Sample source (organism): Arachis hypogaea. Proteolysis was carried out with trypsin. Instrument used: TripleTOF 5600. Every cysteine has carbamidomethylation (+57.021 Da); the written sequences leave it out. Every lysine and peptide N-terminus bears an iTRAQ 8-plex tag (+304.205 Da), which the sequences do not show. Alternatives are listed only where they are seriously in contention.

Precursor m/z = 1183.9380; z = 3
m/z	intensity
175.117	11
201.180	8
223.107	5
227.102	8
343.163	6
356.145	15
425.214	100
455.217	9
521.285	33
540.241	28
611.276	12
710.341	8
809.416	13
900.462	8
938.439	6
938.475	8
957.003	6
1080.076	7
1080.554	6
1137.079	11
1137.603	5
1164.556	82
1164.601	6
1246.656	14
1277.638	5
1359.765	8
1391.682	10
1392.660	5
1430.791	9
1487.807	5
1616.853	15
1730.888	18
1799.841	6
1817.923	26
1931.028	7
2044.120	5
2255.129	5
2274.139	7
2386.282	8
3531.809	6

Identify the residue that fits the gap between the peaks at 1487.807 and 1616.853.
Difference 129.046, in line with glutamate (E) (residue mass 129.043).

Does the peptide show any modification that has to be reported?
The answer is yes: deamidation on N27.

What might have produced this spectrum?
TDSRPSIANLAGENSIIDNLPEEVVAN[Deamidated]SYR
Probability correct: 99%

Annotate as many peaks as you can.
y1+ = 175.117 | internal-PE = 227.102 | internal-IDN = 343.163 | internal-PEE = 356.145 | y3+ = 425.214 | internal-PEEV = 455.217 | b2+ = 521.285 | y4+ = 540.241 | y5+ = 611.276 | y6+ = 710.341 | y7+ = 809.416 | b15-H2O++ = 900.462 | y8+ = 938.475 | b16-H2O++ = 957.003 | b18++ = 1080.076 | b19++ = 1137.079 | y10+ = 1164.556 | b9+ = 1246.656 | y11+ = 1277.638 | b10+ = 1359.765 | y12+ = 1391.682 | b11+ = 1430.791 | b12+ = 1487.807 | b13+ = 1616.853 | b14+ = 1730.888 | b15+ = 1817.923 | b16+ = 1931.028 | b17+ = 2044.120 | b19-H2O+ = 2255.129 | b20+ = 2386.282

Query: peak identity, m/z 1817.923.
You are looking at b15+ at m/z 1817.923, which corresponds to the first 15 residues (TDSRPSIANLAGENS), charge 1+.

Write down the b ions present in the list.
b2, b9, b10, b11, b12, b13, b14, b15, b16, b17, b18, b19 and b20.

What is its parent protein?
Iso-Ara h3 (Q0GM57), residues 452 to 481 (not unique: other genes encoding it, 1).